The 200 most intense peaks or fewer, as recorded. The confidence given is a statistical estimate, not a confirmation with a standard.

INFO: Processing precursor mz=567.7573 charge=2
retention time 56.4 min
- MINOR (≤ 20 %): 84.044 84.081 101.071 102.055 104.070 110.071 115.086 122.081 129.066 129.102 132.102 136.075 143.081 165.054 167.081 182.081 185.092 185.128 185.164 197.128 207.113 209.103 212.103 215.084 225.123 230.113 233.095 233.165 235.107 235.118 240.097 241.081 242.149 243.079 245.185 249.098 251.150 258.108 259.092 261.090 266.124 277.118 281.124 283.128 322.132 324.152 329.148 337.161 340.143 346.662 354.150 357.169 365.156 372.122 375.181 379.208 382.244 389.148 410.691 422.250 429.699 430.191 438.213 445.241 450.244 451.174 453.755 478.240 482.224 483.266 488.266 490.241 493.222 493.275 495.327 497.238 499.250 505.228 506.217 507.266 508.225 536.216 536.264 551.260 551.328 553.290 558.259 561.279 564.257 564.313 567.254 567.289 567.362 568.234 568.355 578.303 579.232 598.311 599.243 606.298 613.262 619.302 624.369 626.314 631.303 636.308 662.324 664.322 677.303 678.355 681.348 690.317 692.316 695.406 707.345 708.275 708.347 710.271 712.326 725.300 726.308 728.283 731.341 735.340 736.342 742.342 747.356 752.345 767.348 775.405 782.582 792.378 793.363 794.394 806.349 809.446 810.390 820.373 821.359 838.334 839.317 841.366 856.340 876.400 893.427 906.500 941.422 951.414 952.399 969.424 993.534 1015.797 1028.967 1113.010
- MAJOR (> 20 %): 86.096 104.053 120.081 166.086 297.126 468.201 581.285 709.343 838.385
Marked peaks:
imm M 104.053
y1 166.086
imm F 120.081
b7 838.385
imm L/I 86.096
b4 468.201
b6 709.343
b5 581.285
y2 297.126
b7-17 821.359
imm H 110.071
imm E 102.055
b3 340.143
a5 553.290
imm Q 101.071
imm E-18 84.044
internal HQ 266.124
a7 810.390
internal QE 258.108
internal EM-28 233.095
internal EM 261.090
internal QE-28 230.113
a6 681.348
internal AHQ 337.161
b8 969.424
internal EM-18 243.079
internal HQI 379.208
internal QI 242.149
internal AH 209.103
b7-18^2 410.691
internal QE-18 240.097
b6-17^2 346.662
internal AHQI 450.244
internal QEM 389.148
b3-18 322.132
internal HQIQ 507.266
y4-18 536.216
internal QIQE 499.250
b6-17 692.316
b4-17 451.174
b7-18 820.373
b8-17 952.399
b5-17 564.257
b8-18 951.414
Suggested sequence: MAHQIQEMF [near certain]
PTMs: none | Explained intensity: 67% | From protein: E3 ubiquitin-protein ligase AMFR (AMFR, Q9UKV5) | Taxon: Homo sapiens | Precursor neutral mass: 1133.500 Da | Stretches of unproven order: M1-H3

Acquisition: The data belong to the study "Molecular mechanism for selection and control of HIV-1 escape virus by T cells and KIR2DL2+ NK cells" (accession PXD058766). The study's record names Homo sapiens and Human immunodeficiency virus 1. Conditions of this sample: strain: CD4.221-C*12:02; material: B lymphoblastoid cells; treatment: HIV-1 NL4-3 infection; genotype: virus wild type; time: 3 days post infection; extract: HLA class I peptides (W6/32 immunoprecipitation); fraction: odd fraction pool. A protease was not used on the sample before the peptides were measured. These spectra were measured on Q Exactive HF.